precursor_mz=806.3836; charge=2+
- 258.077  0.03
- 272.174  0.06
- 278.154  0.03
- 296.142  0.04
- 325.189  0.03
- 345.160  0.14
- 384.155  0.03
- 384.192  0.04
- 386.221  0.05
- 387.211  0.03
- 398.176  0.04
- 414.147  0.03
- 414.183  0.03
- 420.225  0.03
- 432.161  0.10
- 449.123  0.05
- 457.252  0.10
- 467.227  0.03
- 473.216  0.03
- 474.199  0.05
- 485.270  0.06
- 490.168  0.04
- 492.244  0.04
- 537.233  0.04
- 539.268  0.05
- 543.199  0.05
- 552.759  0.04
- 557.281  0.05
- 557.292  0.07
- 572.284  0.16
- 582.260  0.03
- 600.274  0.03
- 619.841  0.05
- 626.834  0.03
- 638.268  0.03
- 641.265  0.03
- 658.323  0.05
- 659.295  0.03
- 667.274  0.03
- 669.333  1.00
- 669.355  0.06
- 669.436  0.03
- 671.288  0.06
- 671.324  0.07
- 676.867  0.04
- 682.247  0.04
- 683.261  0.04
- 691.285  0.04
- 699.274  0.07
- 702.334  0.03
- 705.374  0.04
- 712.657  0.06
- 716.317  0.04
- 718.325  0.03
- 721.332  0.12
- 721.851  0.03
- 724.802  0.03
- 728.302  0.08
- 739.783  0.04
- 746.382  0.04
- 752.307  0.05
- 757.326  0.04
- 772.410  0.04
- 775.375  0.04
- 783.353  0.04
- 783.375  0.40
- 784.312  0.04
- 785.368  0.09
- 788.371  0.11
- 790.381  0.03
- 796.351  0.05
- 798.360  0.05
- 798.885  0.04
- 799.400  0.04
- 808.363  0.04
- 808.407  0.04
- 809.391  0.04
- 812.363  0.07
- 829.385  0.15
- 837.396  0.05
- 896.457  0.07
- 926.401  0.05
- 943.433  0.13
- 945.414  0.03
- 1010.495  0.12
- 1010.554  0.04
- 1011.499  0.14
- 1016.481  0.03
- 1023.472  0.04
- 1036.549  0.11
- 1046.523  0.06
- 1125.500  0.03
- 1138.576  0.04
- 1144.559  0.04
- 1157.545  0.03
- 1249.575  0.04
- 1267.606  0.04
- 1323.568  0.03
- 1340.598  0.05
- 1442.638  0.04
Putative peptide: GLC(+71.04)EQNLNPDANPR - firm, 99%
Molecular formula: C65H106N22O24S
Calculated monoisotopic mass: 1610.7471 Da
Intensity explained: 49%
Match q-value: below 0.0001
Organism: Homo sapiens
Measured neutral mass: 1610.753 Da
Stretches of unproven order: G1-L2, P13-R14
Annotated peaks: 272.174 -> y2 | 386.221 -> y3 | 457.252 -> y4 | 572.284 -> y5 | 669.333 -> y6 | 783.375 -> y7 | 896.457 -> y8 | 1010.495 -> y9 | 1138.576 -> y10 | 1267.606 -> y11 | 721.332 -> y12++ | 345.160 -> b3 | 474.199 -> b4 | 716.317 -> b6 | 829.385 -> b7 | 943.433 -> b8 | 1340.598 -> b12 | 1249.575 -> y11-H2O | 699.274 -> b6-NH3 | 812.363 -> b7-NH3 | 926.401 -> b8-NH3 | 1023.472 -> b9-NH3 | 1323.568 -> b12-NH3 | 325.189 -> internal LNP | 1011.499 -> y9 isotope

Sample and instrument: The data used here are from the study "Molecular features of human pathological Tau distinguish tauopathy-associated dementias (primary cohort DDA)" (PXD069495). Sample origin: Homo sapiens. Sample conditions: material: cerebral cortex; clinical group: chronic traumatic encephalopathy; extract: sarkosyl-insoluble fraction. Enzymatic digestion was performed using trypsin. Data were collected on timsTOF Pro.